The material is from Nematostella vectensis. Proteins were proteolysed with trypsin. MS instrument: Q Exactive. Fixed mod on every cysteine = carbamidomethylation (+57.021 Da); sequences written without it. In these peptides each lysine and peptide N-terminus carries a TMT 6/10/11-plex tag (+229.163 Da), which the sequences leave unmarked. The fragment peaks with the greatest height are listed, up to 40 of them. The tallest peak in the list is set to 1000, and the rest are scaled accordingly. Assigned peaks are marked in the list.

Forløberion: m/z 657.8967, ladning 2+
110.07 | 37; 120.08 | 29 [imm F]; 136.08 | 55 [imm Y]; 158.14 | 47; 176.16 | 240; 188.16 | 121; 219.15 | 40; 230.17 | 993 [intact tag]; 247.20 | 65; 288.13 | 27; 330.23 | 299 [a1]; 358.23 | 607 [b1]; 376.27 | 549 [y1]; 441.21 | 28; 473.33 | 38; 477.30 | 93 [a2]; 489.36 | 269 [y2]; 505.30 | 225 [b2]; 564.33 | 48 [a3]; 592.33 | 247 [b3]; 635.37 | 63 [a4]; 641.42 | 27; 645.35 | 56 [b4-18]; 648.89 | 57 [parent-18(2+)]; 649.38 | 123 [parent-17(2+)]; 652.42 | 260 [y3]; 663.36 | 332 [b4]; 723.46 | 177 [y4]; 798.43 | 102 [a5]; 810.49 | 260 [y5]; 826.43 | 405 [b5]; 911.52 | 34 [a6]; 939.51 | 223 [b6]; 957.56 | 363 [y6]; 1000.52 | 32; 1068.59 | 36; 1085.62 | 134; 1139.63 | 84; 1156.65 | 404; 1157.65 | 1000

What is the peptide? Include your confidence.
1) QFSAYIK: 95%

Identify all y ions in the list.
y1, y2, y3, y4, y5 and y6.

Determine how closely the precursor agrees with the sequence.
The theoretical value, m/z 657.8947, yields a relative error of +3.0 ppm.